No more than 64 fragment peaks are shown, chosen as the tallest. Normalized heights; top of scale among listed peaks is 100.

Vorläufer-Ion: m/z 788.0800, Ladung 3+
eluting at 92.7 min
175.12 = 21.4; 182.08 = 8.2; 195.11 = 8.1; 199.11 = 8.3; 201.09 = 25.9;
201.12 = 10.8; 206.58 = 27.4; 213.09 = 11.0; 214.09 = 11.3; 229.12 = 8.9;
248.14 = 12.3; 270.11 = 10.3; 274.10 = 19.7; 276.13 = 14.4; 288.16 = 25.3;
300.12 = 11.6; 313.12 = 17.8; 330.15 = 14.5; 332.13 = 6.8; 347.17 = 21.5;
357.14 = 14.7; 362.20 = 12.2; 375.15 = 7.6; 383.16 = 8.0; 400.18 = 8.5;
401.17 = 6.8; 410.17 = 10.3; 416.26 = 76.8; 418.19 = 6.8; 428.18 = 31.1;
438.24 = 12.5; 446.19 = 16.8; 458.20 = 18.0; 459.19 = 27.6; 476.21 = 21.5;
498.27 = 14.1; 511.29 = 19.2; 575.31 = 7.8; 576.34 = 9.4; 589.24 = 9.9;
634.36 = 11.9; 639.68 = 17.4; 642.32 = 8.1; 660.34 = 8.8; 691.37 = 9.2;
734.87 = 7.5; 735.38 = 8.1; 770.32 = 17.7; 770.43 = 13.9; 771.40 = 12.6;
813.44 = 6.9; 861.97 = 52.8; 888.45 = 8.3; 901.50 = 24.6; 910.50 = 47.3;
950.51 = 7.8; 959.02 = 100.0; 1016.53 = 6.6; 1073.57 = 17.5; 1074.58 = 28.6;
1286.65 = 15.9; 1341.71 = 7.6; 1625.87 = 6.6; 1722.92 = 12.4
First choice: SGETAPPPPSPVSEKPLDTISQK (fairly high)
Modified residues: none | Monoisotopic mass: 2361.2064 Da | Bond coverage: 10 of 22 | Residues whose order the peaks leave open: S1-E3, P9-K15, P16-L17, T19-I20, S21-K23
Fragment assignments:
| m/z | ion |
|---|---|
| 274.10 | b3 |
| 357.14 | b4-H2O |
| 362.20 | y3 |
| 375.15 | b4 |
| 418.19 | a5 |
| 428.18 | b5-H2O |
| 446.19 | b5 |
| 575.31 | internal PPPSPV |
| 576.34 | y5 |
| 691.37 | y6 |
| 813.44 | y15^2+ |
| 861.97 | y16^2+ |
| 901.50 | y8 |
| 910.50 | y17^2+ |
| 950.51 | y18-NH3^2+ |
| 959.02 | y18^2+ |
| 1625.87 | y15 |
| 1722.92 | y16 |

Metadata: Material from Homo sapiens was analysed. Experimental condition: strain: OVISE; material: cultured cells; genotype: ARID1A mutant with tet-inducible wild-type ARID1A; treatment: doxycycline (ARID1A induction); dose: 1 µg/ml; time: 96 h; medium: RPMI 1640 with 10% fetal calf serum. Spectra were acquired by HCD fragmentation.